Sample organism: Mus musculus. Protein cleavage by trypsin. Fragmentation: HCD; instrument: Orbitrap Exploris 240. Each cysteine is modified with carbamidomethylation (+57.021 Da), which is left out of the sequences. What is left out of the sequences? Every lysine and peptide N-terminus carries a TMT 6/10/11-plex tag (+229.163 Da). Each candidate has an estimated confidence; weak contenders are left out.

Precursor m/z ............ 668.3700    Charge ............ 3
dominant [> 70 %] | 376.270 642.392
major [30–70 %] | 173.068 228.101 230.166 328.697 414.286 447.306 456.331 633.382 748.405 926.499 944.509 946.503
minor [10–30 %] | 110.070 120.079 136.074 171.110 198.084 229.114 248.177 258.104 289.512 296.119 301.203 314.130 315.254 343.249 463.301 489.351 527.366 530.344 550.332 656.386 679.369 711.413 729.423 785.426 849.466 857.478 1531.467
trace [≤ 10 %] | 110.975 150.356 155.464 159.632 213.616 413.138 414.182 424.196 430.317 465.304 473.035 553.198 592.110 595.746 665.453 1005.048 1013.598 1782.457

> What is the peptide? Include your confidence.
- ALLDSQSIPTDWAK - confident, 99%

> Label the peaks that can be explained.
376.27,y1
447.31,y2
633.38,y3
748.41,y4
946.50,y6
301.20,b1
414.29,b2
527.37,b3
642.39,b4
729.42,b5
857.48,b6
944.51,b7
711.41,b5-H2O
926.50,b7-H2O
229.11,internal LD
296.12,internal PTD-H2O
314.13,internal PTD
230.17,cleaved tag

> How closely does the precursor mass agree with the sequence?
Calc. m/z 668.3786, error -12.9 ppm.

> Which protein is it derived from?
Choline O-acetyltransferase (Chat, Q03059), residues 140 to 153.

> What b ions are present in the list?
b1, b2, b3, b4, b5, b6 and b7.